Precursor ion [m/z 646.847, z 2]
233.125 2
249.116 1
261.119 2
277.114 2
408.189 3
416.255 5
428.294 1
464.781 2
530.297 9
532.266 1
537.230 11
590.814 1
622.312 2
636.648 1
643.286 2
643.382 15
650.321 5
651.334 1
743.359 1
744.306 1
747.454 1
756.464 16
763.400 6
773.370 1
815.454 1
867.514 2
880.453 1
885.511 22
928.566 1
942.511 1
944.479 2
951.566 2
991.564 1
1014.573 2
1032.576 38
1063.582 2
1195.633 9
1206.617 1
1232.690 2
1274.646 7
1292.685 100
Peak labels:
mz,ion
233.125,a2
261.119,b2
277.114,int(FE)
408.189,b3
416.255,y4
530.297,y5
537.230,b4
643.382,y6
650.321,b5
756.464,y7
763.400,b6
867.514,y8-H2O
885.511,y8
1014.573,y9-H2O
1032.576,y9
1195.633,y10
1292.685,precursor
Call: PYFELLNGALR, 99%
Modifications: none
Intensity explained: 86%
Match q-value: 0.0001
Stretches of unproven order: G8-R11

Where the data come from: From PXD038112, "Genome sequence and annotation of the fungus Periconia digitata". This one is from Periconia digitata. Recorded for this sample: strain: Y3 (CNCM I-4278); material: mycelium. For digestion, trypsin was used. The instrument was timsTOF Pro.